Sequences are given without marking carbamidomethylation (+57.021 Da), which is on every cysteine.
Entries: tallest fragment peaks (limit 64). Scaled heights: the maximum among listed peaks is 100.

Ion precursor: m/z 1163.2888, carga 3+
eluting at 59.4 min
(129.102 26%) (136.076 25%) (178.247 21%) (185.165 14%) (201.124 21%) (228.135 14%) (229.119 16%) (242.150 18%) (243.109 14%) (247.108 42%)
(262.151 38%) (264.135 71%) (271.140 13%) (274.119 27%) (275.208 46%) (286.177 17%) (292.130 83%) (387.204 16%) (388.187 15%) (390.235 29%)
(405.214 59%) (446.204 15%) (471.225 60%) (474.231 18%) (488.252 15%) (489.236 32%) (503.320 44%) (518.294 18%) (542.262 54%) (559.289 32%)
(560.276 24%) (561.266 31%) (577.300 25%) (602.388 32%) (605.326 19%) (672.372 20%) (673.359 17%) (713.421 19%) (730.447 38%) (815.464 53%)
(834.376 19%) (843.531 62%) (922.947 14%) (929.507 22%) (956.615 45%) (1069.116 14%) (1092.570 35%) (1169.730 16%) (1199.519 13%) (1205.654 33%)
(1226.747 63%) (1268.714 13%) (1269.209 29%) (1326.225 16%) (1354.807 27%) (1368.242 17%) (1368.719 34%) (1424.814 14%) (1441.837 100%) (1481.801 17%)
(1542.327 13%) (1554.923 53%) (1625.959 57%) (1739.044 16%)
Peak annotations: {"y2 +KK": 275.208, "y3 +D": 390.235, "y4 +L": 503.320, "y5 +V": 602.388, "y6 +Q": 730.447, "y7 +L": 843.531, "y8 +I": 956.615, "y10 +NV": 1169.730, "y11 +G": 1226.747, "y12 +Q": 1354.807, "y13 +S": 1441.837, "y14 +L": 1554.923, "y15 +A": 1625.959, "y16 +L": 1739.044, "y20²⁺": 1069.116, "y24²⁺": 1268.714, "y25²⁺ +N(deam)": 1326.225, "y29²⁺": 1542.327, "b2 +QY": 292.130, "b3 +I": 405.214, "b5 +TA": 577.300, "y1-H2O": 129.102, "y6-NH3": 713.421, "y13-NH3": 1424.814, "b2-H2O": 274.119, "b3-H2O": 387.204, "b3-NH3": 388.187, "b4-H2O": 488.252, "b4-NH3": 489.236, "b5-H2O": 559.289, "b5-NH3": 560.276, "b6-H2O": 672.372, "b6-NH3": 673.359, "a2": 264.135, "internal LS": 201.124, "internal VQ": 228.135, "internal EV": 229.119, "internal LQ": 242.150, "internal QN": 243.109, "internal VNG": 271.140, "internal ITA": 286.177, "immonium Y": 136.076, "y24²⁺+i": 1269.209}
Top hit: QYITAIM(ox)N(deam)GEVNGVQNLALSQGNVILQVLDKK
Confidence: tentative
Other contenders: QYITAIM(ox)NGEVN(deam)GVQNLALSQGNVILQVLDKK [tentative]

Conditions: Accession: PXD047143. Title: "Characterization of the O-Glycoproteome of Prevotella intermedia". The sample was obtained from Prevotella intermedia ATCC 25611 = DSM 20706. The sample: strain: ATCC 25611. Proteins were proteolysed with trypsin. Mass spectrometer used: Orbitrap Fusion Lumos.